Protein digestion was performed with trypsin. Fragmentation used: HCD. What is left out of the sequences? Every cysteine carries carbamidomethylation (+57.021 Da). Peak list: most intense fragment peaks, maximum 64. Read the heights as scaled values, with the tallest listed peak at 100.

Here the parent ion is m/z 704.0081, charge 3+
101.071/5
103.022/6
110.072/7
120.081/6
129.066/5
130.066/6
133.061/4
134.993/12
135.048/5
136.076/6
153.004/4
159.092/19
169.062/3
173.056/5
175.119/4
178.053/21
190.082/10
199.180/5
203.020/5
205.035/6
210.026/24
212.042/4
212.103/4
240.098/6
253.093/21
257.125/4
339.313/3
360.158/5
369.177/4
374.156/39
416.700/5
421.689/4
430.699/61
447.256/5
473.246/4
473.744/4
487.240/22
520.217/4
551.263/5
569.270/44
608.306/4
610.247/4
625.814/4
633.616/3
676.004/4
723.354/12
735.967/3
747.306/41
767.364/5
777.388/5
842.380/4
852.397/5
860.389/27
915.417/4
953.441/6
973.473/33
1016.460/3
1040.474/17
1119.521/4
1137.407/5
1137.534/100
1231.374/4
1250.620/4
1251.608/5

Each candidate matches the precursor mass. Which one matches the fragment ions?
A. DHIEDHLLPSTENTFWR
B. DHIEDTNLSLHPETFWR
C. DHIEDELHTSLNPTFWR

A
Match counts for b and y ions: 17 for A, 3 for B and 3 for C.

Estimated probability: 0.99
Explained peaks:
110.072: immonium H
120.081: immonium F
159.092: immonium W
175.119: y1
253.093: b2
374.156: b6^2
421.689: b7-H2O^2
430.699: b7^2
487.240: b8^2
569.270: y9^2
610.247: b5
625.814: y10^2
723.354: y5
747.306: b6
842.380: b7-H2O
852.397: y6
860.389: b7
953.441: y7
973.473: b8
1040.474: y8
1119.521: y9-H2O
1137.534: y9
1250.620: y10